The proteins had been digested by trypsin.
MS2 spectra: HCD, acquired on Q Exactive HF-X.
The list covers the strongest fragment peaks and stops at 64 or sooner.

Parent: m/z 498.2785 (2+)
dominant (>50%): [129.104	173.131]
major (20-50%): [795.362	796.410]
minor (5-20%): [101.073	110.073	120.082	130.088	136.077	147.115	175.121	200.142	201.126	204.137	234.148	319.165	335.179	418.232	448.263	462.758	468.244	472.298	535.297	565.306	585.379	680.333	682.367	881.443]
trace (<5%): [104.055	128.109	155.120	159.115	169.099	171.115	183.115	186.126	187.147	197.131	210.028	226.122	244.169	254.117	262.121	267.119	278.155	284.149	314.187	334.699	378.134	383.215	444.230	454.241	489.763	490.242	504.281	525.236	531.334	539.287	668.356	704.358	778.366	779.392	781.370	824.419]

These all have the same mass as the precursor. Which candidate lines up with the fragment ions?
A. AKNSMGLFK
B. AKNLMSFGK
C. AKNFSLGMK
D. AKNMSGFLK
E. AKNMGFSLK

Final answer: C, AKNFSLGMK.

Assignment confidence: 99%
Annotated peaks: M immonium = 104.055; F immonium = 120.082; y1-H2O = 129.104; y1-NH3 = 130.088; y1 = 147.115; b2-NH3 = 183.115; b2 = 200.142; y2 = 278.155; b3 = 314.187; y3 = 335.179; b4-NH3 = 444.230; y4 = 448.263; y8-NH3++ = 454.241; y8++ = 462.758; precursor-NH3++ = 489.763; y5 = 535.297; y6 = 682.367; y7-NH3 = 779.392; y7 = 796.410